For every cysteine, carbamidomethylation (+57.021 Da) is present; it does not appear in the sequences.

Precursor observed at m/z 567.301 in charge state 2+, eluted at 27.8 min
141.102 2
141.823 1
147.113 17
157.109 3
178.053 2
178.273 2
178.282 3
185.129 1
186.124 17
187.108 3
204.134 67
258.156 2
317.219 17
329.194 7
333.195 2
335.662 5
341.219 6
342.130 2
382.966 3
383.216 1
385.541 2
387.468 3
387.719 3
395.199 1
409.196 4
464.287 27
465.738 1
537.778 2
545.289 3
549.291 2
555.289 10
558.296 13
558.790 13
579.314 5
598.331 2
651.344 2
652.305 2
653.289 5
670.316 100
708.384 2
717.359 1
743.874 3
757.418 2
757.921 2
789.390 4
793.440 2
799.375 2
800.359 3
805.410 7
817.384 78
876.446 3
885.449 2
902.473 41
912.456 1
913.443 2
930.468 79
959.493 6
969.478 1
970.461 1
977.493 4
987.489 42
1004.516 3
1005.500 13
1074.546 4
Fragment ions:
y1 +K	147.113
y2 +G	204.134
y3 +L	317.219
y4 +F	464.287
y5 +D	579.314
y7 +PE	805.410
y8 +A	876.446
y9 +T	977.493
b2 +RT	258.156
b3 +A	329.194
b5 +PE	555.289
b6 +D	670.316
b6^2+	335.662
b7 +F	817.384
b7^2+	409.196
b8 +L	930.468
b8^2+	465.738
b9 +G	987.489
y2-18	186.124
y2-17	187.108
y9-18	959.493
b6-18	652.305
b6-17	653.289
b7-18	799.375
b7-17	800.359
b8-18	912.456
b8-17	913.443
b9-18	969.478
b9-17	970.461
a7	789.390
a8	902.473
prec-18^2+	558.296
prec-17^2+	558.790
int(PED)	342.130
Assignment: RTAPEDFLGK
How sure: firm, 99%
Modifications: none
Molecular formula: C50H80N14O16
Monoisotopic mass: 1132.5877 Da
Intensity explained: 88%
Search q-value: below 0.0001
Protein's organism: Homo sapiens
Precursor neutral mass: 1132.587 Da
Order not shown by the fragments: P4-E5

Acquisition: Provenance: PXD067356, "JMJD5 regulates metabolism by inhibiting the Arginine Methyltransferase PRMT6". The study's record names Homo sapiens and Mus musculus. PAC digest on HILIC beads (KingFisher) with trypsin; nanoLC on 25 cm Aurora C18 column, 70 min gradient; Orbitrap Fusion Lumos, DIA mode (45 windows). Sample conditions: genotype: JMJD5 catalytically dead mutant. Protein cleavage by trypsin. The mass spectrometer used was Orbitrap Fusion Lumos, with HCD as the fragmentation method.